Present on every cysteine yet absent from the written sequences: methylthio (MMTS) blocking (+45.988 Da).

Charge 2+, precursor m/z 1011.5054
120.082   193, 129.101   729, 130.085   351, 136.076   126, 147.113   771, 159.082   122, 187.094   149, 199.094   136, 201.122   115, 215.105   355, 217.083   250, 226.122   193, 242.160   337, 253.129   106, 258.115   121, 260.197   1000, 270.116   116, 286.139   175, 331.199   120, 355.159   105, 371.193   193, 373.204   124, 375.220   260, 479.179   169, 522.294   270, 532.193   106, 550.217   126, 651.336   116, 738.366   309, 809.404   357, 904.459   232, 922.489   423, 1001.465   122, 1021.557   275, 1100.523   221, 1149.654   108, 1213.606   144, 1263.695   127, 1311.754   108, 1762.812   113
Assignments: y1 +K at 147.113; y2 +I at 260.197; y3 +D at 375.220; y4 +F at 522.294; y5 +E at 651.336; y6 +S at 738.366; y7 +A at 809.404; y8 +L at 922.489; y9 +V at 1021.557; y10 +K at 1149.654; y11 +N at 1263.695; y16^2+ at 904.459; b2 +VD at 215.105; b3 +A at 286.139; b10 at 1100.523; b11 +L at 1213.606; b16 at 1762.812; y1-H2O at 129.101; y1-NH3 at 130.085; b4-H2O at 355.159; internal-SE at 217.083; internal-SEFD at 479.179; Imm-F at 120.082
Ranked matches:
* VDASEEQNKVLASEFDIK, 99%
Modifications: none | Calculated monoisotopic mass: 2020.9953 Da | Matched intensity: 74% | Cleavages seen: 13 of 17 | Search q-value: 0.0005 | Precursor neutral mass: 2020.996 Da | Order not fixed by the main ion series: V1-D2, S4-Q7

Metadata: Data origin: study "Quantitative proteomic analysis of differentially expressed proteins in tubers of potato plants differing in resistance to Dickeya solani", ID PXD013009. The sample was prepared from Solanum tuberosum. Experimental condition: material: tuber tissue. The peptides result from digestion with trypsin. Instrument = Q Exactive.